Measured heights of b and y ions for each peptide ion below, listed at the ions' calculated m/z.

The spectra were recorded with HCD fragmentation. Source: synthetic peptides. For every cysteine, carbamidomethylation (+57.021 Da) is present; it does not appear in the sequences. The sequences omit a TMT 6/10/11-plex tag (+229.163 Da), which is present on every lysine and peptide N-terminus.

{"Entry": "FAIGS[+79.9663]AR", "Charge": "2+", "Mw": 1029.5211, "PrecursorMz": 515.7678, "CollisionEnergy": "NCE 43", "masses": [175.119,246.156,377.239,448.276,561.360,618.381], "heights": [1.000,0.230,0.420,0.680,0.390,0.160], "ann": ["y1","y2","b1","b2","b3","b4"]}

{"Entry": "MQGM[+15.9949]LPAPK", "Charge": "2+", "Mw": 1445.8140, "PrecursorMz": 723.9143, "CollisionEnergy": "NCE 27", "masses": [361.211,376.276,473.328,489.269,544.366,546.291,641.418,693.326,754.502,806.410,958.559,974.500,1086.618], "heights": [0.290,0.110,0.980,0.270,0.060,0.060,1.000,0.200,0.160,0.530,0.090,0.260,0.090], "ann": ["b1","y1","y2","b2","y3","b3","y4","b4","y5","b5","y7","b7","y8"]}

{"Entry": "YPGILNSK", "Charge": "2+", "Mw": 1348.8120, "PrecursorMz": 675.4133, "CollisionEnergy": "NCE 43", "masses": [376.276,393.234,463.308,479.300,490.286,547.308,577.351,660.392,690.435,773.476,860.540,887.519,957.593,974.551], "heights": [0.300,1.000,0.380,0.060,0.050,0.180,0.470,0.160,0.330,0.050,0.110,0.040,0.590,0.010], "ann": ["y1","b1","y2","y7^2","b2","b3","y3","b4","y4","b5","y6","b6","y7","b7"]}

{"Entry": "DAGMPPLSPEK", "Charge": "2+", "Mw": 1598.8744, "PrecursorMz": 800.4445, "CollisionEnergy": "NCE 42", "masses": [345.197,376.276,416.234,473.256,498.800,505.318,602.371,604.296,689.403,701.349,802.487,899.540,911.486,996.593], "heights": [0.400,0.330,0.260,1.000,0.050,0.060,0.560,0.510,0.280,0.080,0.050,0.130,0.020,0.150], "ann": ["b1","y1","b2","b3","y7^2","y2","y3","b4","y4","b5","y5","y6","b7","y7"]}

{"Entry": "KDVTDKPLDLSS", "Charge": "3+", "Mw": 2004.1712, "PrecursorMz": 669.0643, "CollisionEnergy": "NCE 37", "masses": [106.050,193.082,294.218,351.731,401.265,451.789,509.303,587.428,631.330,687.932,702.455,736.458,793.000,801.523,850.513,988.588,1017.598,1204.662,1303.731], "heights": [0.037,0.111,0.056,1.000,0.111,0.037,0.648,0.037,0.074,0.148,0.093,0.037,0.019,0.019,0.148,0.111,0.130,0.019,0.019], "ann": ["y1","y2","b1^2","b2^2","b3^2","b4^2","b5^2","b1","y6","b6^2","b2","b7^2","b8^2","b3","b9^2","y7","b5","y9","y10"]}

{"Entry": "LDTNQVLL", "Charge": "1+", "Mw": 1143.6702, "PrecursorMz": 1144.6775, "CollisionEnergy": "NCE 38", "masses": [343.254,458.281,559.329,673.372,801.430,802.430,900.499,1013.583], "heights": [0.310,0.900,0.250,0.570,1.000,0.040,0.290,0.090], "ann": ["b1","b2","b3","b4","b5","y7","b6","b7"]}

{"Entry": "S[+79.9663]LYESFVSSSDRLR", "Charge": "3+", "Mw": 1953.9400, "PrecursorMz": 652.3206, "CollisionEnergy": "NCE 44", "masses": [175.119,222.656,288.203,367.201,397.169,410.717,444.304,460.251,510.253,533.786,577.302,673.316,820.427,889.391,919.496], "heights": [1.000,0.600,0.420,0.050,0.230,0.060,0.380,0.070,0.050,0.060,0.190,0.220,0.140,0.060,0.070], "ann": ["y1","y3^2","y2","y6^2","b1","y7^2","y3","y8^2","b2","y9^2","y10^2","b3","y7","b5","y8"]}

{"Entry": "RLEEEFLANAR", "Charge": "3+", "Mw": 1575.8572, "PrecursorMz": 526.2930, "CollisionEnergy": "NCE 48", "masses": [175.119,193.639,246.156,250.181,314.703,360.199,379.224,386.271,431.236,443.745,499.355,517.279,544.320,573.821,609.340,628.398,666.361,691.389,701.880,757.441,820.431,886.483,949.474,1033.552,1078.516,1146.636,1191.600], "heights": [0.840,0.330,0.190,0.040,0.330,0.200,0.310,0.100,0.750,1.000,0.020,0.500,0.410,0.150,0.040,0.080,0.020,0.220,0.010,0.090,0.070,0.220,0.040,0.090,0.030,0.010,0.020], "ann": ["y1","b1^2","y2","b2^2","b3^2","y3","b4^2","b1","y4","b5^2","b2","b6^2","y5","b7^2","b8^2","b3","b9^2","y6","b10^2","b4","y7","b5","y8","b6","y9","b7","y10"]}

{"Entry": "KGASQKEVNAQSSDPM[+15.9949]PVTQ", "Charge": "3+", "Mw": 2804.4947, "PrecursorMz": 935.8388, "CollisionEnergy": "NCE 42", "masses": [147.076,248.124,294.218,347.193,358.247,444.245,465.792,587.428,591.281,644.421,688.333,708.943,715.487,758.477,802.519,815.498,851.017,915.046,930.577,958.562,1002.078,1059.592,1108.118,1416.878], "heights": [0.340,1.000,0.020,0.030,0.040,0.410,0.040,0.320,0.020,0.300,0.020,0.900,0.100,0.410,0.080,0.780,0.370,0.490,0.140,0.180,0.130,0.970,0.070,0.050], "ann": ["y1","y2","b1^2","y3","b3^2","y4","b5^2","b1","y5","b6^2","y6","b7^2","b3","b8^2","b4","b9^2","b10^2","b11^2","b5","b12^2","b13^2","b14^2","b15^2","b7"]}

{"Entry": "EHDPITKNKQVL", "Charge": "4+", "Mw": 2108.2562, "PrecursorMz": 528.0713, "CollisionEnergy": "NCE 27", "masses": [231.170,248.639,306.153,354.679,359.213,411.221,427.252,430.283,461.745,465.266,496.272,500.329,538.671,584.357,594.397,611.299,627.038,640.374,644.921,660.061,701.463,708.351,749.990,807.503,821.435,830.530], "heights": [0.040,0.200,1.000,0.360,0.030,0.320,0.130,0.020,0.040,0.020,0.190,0.790,0.080,0.210,0.170,0.650,0.170,0.020,1.000,0.040,0.080,0.060,0.770,0.020,0.020,0.070], "ann": ["y2","b2^2","b3^2","b4^2","b1","b5^2","b7^3","y7^3","b6^2","b8^3","b2","y9^3","y10^3","y11^3","y6^2","b3","b10^3","b7^2","y7^2","b11^3","y8^2","b4","y9^2","y10^2","b5","y5"]}

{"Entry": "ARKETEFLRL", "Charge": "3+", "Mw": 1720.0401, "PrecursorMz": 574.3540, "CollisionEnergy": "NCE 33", "masses": [132.102,229.158,288.203,407.787,457.308,472.308,522.832,548.355,587.353,632.877,660.887,710.927,717.429,778.446], "heights": [0.083,0.042,0.083,0.167,0.125,0.583,0.083,0.458,1.000,0.292,0.208,0.083,0.417,0.292], "ann": ["y1","b2^2","y2","b3^2","b2","b4^2","b5^2","y4","b6^2","y8^2","b7^2","y9^2","b8^2","y6"]}